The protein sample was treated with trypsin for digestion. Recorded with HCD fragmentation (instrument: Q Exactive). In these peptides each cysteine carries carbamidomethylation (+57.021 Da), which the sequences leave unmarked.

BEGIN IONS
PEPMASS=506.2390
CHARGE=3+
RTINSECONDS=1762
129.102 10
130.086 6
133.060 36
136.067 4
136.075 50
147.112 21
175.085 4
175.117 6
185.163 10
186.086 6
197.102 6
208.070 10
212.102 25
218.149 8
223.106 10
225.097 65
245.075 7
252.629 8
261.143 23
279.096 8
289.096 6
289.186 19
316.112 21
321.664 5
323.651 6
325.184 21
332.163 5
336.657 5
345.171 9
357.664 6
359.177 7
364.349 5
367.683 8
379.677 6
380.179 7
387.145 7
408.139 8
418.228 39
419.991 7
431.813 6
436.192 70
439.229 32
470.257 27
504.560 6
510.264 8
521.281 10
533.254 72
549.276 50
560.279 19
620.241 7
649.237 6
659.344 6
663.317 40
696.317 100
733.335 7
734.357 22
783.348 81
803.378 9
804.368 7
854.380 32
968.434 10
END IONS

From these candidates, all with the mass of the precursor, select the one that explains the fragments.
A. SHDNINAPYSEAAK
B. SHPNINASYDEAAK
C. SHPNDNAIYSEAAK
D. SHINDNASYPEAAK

Option B: SHPNINASYDEAAK.

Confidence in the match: 99%
Peaks accounted for:
129.102  y1-H2O
130.086  y1-NH3
136.075  imm(Y)
147.112  y1
186.086  internal NA
197.102  a2
212.102  internal PN
218.149  y2
225.097  b2
245.075  internal DE
279.096  internal YD
289.186  y3
316.112  internal DEA
323.651  b6-NH3 2+
325.184  internal PNI
332.163  b6 2+
367.683  b7 2+
408.139  internal YDE
418.228  y4
436.192  b4
439.229  internal PNIN
510.264  internal PNINA
521.281  a5
533.254  y5
549.276  b5
663.317  b6
696.317  y6
734.357  b7
783.348  y7
803.378  b8-H2O
804.368  b8-NH3
854.380  y8
968.434  y9